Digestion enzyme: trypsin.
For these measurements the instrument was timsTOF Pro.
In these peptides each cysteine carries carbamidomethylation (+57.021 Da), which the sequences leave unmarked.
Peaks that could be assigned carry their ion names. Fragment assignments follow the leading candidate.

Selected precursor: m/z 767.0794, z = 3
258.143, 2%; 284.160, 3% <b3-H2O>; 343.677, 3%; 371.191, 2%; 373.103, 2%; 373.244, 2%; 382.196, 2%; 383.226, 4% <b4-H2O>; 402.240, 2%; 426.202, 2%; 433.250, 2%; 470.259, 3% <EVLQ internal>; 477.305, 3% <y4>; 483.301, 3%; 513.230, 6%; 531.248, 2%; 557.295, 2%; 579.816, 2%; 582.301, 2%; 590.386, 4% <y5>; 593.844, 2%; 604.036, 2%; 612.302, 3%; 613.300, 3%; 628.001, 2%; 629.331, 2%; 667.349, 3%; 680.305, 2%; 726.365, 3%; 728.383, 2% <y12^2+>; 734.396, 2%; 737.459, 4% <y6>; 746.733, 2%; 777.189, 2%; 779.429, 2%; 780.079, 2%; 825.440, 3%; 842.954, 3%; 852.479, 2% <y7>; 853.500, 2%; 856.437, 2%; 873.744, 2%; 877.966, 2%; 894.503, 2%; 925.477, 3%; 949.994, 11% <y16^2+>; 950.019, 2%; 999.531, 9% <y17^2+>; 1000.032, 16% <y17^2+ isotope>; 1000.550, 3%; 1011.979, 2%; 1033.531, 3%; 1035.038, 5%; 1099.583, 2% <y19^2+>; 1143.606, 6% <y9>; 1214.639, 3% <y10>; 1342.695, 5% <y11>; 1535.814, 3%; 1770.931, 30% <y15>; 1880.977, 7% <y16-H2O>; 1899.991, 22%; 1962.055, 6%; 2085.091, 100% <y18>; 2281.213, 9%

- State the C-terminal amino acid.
  The residue is lysine (K).

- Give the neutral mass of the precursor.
  2298.216 Da, from (m/z − 1.00728) × 3.

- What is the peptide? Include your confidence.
  TLSVQSEVLQAYQDFITTKK
Assignment confidence: confident, 99%

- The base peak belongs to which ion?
  You are looking at y18 at m/z 2085.091, which corresponds to the last 18 residues (SVQSEVLQAYQDFITTKK), charge 1+.

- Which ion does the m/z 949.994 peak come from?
  Ion: y16^2+. m/z: 949.994. Corresponds to the last 16 residues (QSEVLQAYQDFITTKK), charge 2+.

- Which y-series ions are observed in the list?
  y4, y5, y6, y7, y9, y10, y11, y12, y15, y16, y17, y18 and y19.

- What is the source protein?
  Outer membrane protein, cobalt-zinc-cadmium efflux system (SAMN05444388_10747, A0A1M5QJG1), residues 322 to 341.